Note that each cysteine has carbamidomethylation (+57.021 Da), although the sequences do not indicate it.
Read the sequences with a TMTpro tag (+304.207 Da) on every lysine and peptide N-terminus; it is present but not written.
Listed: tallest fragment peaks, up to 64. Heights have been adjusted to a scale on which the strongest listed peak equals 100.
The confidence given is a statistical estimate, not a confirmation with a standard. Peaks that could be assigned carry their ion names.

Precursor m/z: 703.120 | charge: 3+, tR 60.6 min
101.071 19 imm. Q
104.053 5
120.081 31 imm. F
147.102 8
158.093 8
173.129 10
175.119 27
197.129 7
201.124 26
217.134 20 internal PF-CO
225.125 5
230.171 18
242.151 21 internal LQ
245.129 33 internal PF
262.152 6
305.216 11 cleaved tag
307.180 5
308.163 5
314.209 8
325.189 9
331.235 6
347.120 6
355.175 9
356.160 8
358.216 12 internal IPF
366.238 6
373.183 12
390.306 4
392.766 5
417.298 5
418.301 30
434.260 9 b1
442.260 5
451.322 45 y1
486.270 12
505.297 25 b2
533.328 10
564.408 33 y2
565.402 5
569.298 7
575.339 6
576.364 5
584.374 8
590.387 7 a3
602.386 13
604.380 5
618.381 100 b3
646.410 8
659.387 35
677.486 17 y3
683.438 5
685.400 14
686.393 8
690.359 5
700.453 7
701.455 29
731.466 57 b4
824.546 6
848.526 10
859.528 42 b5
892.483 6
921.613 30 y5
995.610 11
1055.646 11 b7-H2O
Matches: {"EALLQITIPFLLK": "99%"}
Chemical formula: C89[13C]14H173N17[15N]4O24 | Bond coverage: 9 of 12 | Organism: Mus musculus | Neutral mass: 2106.338 Da | Residues whose order the peaks leave open: I6-I8, P9-F10

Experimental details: Species sampled: Mus musculus. Experimental condition: material: medial prefrontal cortex. The protease used was trypsin. MS used: Orbitrap Fusion Lumos.